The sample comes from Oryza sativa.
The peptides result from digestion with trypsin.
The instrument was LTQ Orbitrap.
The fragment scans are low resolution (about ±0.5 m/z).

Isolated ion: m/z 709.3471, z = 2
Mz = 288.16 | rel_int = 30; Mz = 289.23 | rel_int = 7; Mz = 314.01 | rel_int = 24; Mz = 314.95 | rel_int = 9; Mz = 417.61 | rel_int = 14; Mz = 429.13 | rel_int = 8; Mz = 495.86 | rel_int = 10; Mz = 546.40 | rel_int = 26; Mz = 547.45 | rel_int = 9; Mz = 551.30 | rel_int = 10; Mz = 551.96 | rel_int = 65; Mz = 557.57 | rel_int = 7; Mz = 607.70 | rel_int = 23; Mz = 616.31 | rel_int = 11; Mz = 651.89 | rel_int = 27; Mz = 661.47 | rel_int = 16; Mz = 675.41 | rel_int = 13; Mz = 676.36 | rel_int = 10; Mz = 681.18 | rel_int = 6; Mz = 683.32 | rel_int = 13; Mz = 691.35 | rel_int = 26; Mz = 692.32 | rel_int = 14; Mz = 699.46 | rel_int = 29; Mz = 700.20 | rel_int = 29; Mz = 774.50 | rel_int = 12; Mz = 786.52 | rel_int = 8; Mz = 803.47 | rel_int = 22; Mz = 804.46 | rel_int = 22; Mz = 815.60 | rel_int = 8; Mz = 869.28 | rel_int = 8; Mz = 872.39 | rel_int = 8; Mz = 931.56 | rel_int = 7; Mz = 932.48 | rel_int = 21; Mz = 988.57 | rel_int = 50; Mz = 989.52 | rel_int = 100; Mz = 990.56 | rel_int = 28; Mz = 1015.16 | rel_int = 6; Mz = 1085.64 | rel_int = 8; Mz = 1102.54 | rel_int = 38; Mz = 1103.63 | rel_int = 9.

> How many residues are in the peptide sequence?
Peptide length = 12 residues.

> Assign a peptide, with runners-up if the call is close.
DTVISQLNEQDR
Probability: 0.99
Lower-ranked matches: n/a

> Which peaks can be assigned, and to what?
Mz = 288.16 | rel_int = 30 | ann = a3; Mz = 289.23 | rel_int = 7 | ann = ?; Mz = 314.01 | rel_int = 24 | ann = ?; Mz = 314.95 | rel_int = 9 | ann = ?; Mz = 417.61 | rel_int = 14 | ann = ?; Mz = 429.13 | rel_int = 8 | ann = b4; Mz = 495.86 | rel_int = 10 | ann = ?; Mz = 546.40 | rel_int = 26 | ann = ?; Mz = 547.45 | rel_int = 9 | ann = ?; Mz = 551.30 | rel_int = 10 | ann = ?; Mz = 551.96 | rel_int = 65 | ann = y9(2+); Mz = 557.57 | rel_int = 7 | ann = ?; Mz = 607.70 | rel_int = 23 | ann = ?; Mz = 616.31 | rel_int = 11 | ann = ?; Mz = 651.89 | rel_int = 27 | ann = y11(2+); Mz = 661.47 | rel_int = 16 | ann = y5; Mz = 675.41 | rel_int = 13 | ann = ?; Mz = 676.36 | rel_int = 10 | ann = ?; Mz = 681.18 | rel_int = 6 | ann = ?; Mz = 683.32 | rel_int = 13 | ann = ?; Mz = 691.35 | rel_int = 26 | ann = ?; Mz = 692.32 | rel_int = 14 | ann = ?; Mz = 699.46 | rel_int = 29 | ann = ?; Mz = 700.20 | rel_int = 29 | ann = ?; Mz = 774.50 | rel_int = 12 | ann = y6; Mz = 786.52 | rel_int = 8 | ann = ?; Mz = 803.47 | rel_int = 22 | ann = ?; Mz = 804.46 | rel_int = 22 | ann = ?; Mz = 815.60 | rel_int = 8 | ann = ?; Mz = 869.28 | rel_int = 8 | ann = ?; Mz = 872.39 | rel_int = 8 | ann = ?; Mz = 931.56 | rel_int = 7 | ann = ?; Mz = 932.48 | rel_int = 21 | ann = ?; Mz = 988.57 | rel_int = 50 | ann = ?; Mz = 989.52 | rel_int = 100 | ann = y8; Mz = 990.56 | rel_int = 28 | ann = y8 13C; Mz = 1015.16 | rel_int = 6 | ann = ?; Mz = 1085.64 | rel_int = 8 | ann = y9-NH3; Mz = 1102.54 | rel_int = 38 | ann = y9; Mz = 1103.63 | rel_int = 9 | ann = y9 13C.